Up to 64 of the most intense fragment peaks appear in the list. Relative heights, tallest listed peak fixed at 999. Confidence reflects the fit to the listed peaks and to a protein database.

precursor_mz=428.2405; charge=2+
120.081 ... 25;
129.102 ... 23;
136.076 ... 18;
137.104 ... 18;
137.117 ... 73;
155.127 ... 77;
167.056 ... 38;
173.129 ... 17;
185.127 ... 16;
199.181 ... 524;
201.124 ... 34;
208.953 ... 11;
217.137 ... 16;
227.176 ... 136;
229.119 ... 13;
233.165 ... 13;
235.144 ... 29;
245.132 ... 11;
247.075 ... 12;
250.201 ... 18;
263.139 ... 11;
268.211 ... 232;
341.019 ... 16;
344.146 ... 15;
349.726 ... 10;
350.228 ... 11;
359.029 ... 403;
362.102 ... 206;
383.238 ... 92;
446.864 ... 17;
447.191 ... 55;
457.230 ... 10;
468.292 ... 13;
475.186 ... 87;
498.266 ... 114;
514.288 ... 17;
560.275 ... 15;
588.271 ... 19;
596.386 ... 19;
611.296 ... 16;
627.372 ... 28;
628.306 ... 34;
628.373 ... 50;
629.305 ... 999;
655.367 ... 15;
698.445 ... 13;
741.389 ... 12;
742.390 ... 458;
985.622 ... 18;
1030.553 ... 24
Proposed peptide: LLMDDLK(+8) (99%)
Modifications: a heavy SILAC label on K7
Molecular formula: C31[13C]6H66N6[15N]2O12S
Monoisotopic mass: 854.4663 Da
Share of listed intensity explained: 76%
Bond coverage: 6 of 6
Source protein: Long-chain-fatty-acid--CoA ligase 1 (ACSL1, P33121)
Residues: 350-356
Taxon: Homo sapiens
Assignments: y1-18 (137.117), y1 (155.127), a2 (199.181), DL-28 internal (201.124), LM-28 internal (217.137), b2 (227.176), DL internal (229.119), LM internal (245.132), MD internal (247.075), y2-18 (250.201), y2 (268.211), DDL internal (344.146), MDD internal (362.102), y3 (383.238), LMDD internal (475.186), y4 (498.266), a5 (560.275), b5 (588.271), y5-18 (611.296), y5 (629.305), y6 (742.390)

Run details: The sample comes from Homo sapiens. Recorded for this sample: strain: Jurkat T cells with heavy-labelled Raji B cells; material: PD-1-OST affinity-purified complexes from cell lysate; extract: Strep-Tactin affinity purification. Protein digestion was performed with trypsin. Measurements were performed with Orbitrap Fusion Lumos as the instrument. Fragments with a clear isotope pattern were recalculated as singly charged ions.